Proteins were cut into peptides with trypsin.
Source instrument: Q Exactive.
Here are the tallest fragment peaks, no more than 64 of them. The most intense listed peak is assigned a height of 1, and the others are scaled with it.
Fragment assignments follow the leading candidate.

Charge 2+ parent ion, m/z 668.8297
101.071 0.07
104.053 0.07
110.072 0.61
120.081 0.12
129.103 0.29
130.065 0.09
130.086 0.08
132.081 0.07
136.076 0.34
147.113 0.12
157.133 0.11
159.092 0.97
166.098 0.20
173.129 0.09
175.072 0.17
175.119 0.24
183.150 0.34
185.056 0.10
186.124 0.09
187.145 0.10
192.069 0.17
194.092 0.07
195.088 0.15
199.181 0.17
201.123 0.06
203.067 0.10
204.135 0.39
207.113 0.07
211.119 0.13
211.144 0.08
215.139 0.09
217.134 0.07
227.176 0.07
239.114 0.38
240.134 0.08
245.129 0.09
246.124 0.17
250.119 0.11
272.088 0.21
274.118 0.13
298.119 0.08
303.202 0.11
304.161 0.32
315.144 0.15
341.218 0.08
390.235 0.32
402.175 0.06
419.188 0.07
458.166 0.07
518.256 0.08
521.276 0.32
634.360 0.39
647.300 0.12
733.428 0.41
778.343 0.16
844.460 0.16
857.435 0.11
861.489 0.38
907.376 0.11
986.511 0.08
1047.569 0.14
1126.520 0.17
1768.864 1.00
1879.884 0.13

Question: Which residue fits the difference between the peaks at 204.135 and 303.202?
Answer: The spacing comes out at 99.067. That corresponds to valine (V), residue mass 99.068.

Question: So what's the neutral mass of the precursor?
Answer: 1335.645 Da = 2 × (m/z − 1.00728).

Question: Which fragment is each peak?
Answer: 147.113 y1 +K, 204.135 y2 +G, 303.202 y3 +V, 390.235 y4 +S, 521.276 y5 +M, 634.360 y6 +I, 733.428 y7 +V, 861.489 y8 +Q, 1047.569 y9 +W, 203.067 b2 +DS, 129.103 y1-H2O, 130.086 y1-NH3, 186.124 y2-H2O, 844.460 y8-NH3, 185.056 b2-H2O, 272.088 b3-H2O, 458.166 b4-H2O, 175.072 a2, 341.218 int QVI, 402.175 int SWQ, 101.071 immonium Q, 104.053 immonium M, 159.092 immonium W

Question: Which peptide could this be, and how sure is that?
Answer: DSSWQVIMSVGK
Probability: 99%
Other contenders: n/a

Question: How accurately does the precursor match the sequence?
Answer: We calculate m/z 668.8319, so the error is -3.3 ppm.